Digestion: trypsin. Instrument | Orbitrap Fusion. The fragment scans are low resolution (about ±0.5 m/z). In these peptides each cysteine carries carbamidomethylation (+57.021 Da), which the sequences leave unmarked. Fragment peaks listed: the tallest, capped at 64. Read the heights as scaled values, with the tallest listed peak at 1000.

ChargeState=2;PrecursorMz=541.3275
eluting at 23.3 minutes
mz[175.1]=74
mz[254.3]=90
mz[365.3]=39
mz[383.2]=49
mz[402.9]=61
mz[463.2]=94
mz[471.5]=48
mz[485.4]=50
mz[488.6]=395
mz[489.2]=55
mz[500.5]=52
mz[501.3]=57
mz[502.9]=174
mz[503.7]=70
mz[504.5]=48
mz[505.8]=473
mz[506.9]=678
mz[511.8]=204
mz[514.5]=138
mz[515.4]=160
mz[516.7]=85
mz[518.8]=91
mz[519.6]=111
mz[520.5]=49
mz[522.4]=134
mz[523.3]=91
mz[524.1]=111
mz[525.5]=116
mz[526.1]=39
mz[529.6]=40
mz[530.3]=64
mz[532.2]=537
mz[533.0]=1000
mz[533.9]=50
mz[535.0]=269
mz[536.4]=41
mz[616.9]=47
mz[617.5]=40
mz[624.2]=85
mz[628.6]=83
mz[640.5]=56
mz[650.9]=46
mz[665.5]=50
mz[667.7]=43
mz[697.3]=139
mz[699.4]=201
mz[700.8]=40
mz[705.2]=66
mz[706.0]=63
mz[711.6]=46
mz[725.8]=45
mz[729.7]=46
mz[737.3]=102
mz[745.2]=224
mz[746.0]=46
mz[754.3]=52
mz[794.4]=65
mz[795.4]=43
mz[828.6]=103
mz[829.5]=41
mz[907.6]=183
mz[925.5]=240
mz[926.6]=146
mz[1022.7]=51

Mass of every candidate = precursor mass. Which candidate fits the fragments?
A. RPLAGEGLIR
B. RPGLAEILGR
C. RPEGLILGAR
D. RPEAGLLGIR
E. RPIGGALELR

D; RPEAGLLGIR.

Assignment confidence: near certain
Explained peaks: [(175.1, "y1"), (628.6, "y6"), (699.4, "y7"), (828.6, "y8"), (925.5, "y9"), (463.2, "y9^2"), (254.3, "b2"), (383.2, "b3"), (624.2, "b6"), (737.3, "b7"), (794.4, "b8"), (907.6, "b9"), (365.3, "b3-H2O"), (532.2, "precursor-H2O^2"), (795.4, "b8+i"), (829.5, "y8+i"), (926.6, "y9+i")]